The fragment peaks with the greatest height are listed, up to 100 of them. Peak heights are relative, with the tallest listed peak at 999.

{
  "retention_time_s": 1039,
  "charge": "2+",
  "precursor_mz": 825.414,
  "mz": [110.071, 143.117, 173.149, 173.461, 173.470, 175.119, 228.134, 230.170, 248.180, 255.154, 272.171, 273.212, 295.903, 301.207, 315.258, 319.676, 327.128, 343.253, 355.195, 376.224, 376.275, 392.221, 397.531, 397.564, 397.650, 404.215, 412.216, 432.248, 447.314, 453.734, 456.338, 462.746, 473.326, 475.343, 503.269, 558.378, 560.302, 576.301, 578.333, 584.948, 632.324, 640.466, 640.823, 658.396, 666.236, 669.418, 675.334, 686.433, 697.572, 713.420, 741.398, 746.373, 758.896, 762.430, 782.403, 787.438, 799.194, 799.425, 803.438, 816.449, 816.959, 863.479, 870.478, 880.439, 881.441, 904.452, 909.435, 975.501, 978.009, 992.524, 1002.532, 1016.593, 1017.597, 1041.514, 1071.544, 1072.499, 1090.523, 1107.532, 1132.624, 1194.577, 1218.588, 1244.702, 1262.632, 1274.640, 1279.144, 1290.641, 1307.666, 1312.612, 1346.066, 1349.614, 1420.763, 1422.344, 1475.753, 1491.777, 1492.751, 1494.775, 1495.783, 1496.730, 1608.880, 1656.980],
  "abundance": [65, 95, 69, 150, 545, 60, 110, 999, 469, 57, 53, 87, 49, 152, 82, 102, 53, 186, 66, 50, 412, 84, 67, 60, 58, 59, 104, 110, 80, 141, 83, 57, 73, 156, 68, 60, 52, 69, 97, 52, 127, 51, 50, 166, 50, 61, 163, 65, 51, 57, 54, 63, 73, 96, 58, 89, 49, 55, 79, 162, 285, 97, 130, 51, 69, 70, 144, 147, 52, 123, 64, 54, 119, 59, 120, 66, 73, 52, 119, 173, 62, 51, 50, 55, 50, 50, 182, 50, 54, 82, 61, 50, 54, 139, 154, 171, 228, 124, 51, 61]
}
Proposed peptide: [TMT6plex]-AMQDAYYSK[TMT6plex]D, probability 0.90
Chemical formula: C67[13C]8H114N14[15N]2O23S
Explained intensity: 23%
Bonds covered: 8 of 9
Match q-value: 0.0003
Protein's organism: Chaetomium thermophilum
Neutral mass: 1648.813 Da
Stretches of unproven order: S8-K9
Annotated peaks: 578.333 y(3) +SK[TMT6plex]D | 741.398 y(4) +Y | 904.452 y(5) +Y | 975.501 y(6) +A | 1090.523 y(7) +D | 1218.588 y(8) +Q | 1349.614 y(9) +M | 301.207 b(1) +[TMT6plex]-A | 432.248 b(2) +M | 560.302 b(3) +Q | 675.334 b(4) +D | 746.373 b(5) +A | 909.435 b(6) +Y | 1072.499 b(7) +Y | 758.896 b(9)++ +SK[TMT6plex] | 273.212 a(1) | 881.441 a(6) | 230.170 intact tag

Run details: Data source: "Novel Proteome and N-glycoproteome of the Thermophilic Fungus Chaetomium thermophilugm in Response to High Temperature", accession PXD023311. The sample was prepared from Thermochaetoides thermophila. Conditions of this sample: strain: CGMCC 3.17990; material: mycelium; medium: CCM medium; time: 3 days growth; temperature: 30, 50 and 55 °C mixed in one TMT set; fraction: 13. The proteins underwent trypsin digestion. The mass spectrometer used was Q Exactive Plus, with HCD as the fragmentation method.